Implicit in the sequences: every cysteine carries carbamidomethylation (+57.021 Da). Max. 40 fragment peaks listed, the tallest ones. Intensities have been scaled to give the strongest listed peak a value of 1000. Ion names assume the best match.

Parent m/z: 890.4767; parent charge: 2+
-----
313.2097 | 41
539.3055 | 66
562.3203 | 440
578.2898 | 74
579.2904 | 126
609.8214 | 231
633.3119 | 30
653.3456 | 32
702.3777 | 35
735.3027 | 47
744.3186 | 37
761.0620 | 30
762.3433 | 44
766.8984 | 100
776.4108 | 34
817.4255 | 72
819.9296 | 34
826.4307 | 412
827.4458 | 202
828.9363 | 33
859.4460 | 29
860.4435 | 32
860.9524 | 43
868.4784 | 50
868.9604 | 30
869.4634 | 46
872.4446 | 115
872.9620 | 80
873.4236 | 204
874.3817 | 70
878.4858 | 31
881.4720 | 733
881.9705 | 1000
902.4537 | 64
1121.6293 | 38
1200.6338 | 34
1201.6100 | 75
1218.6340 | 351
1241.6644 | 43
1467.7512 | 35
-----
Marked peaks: y5 = 562.3203, y8 +PQD = 902.4537, y11 +NPK = 1241.6644, y13 +PE = 1467.7512, b2 +RR = 313.2097, b4 +PE = 539.3055, b5 +N = 653.3456, b7 +PK = 878.4858, b10 +PQD = 1218.6340, b10^2 = 609.8214, b12^2 +GK = 702.3777, b13^2 +E = 766.8984, b14^2 +T = 817.4255, b10-H2O = 1200.6338, b10-NH3 = 1201.6100, prec-H2O^2 = 881.4720, prec-NH3^2 = 881.9705
First choice: RRPENPKPQDGKETK 0.99
Formula: C74H126N26O25; Calculated mass: 1778.9387 Da; Matched intensity: 65%; Bonds covered: 8 of 14; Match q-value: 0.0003; Species: Homo sapiens; Observed mass: 1778.939 Da

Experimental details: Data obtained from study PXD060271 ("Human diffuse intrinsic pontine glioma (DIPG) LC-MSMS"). Sample from Homo sapiens. The digestion used trypsin. Instrument = Q Exactive HF; fragmentation = HCD.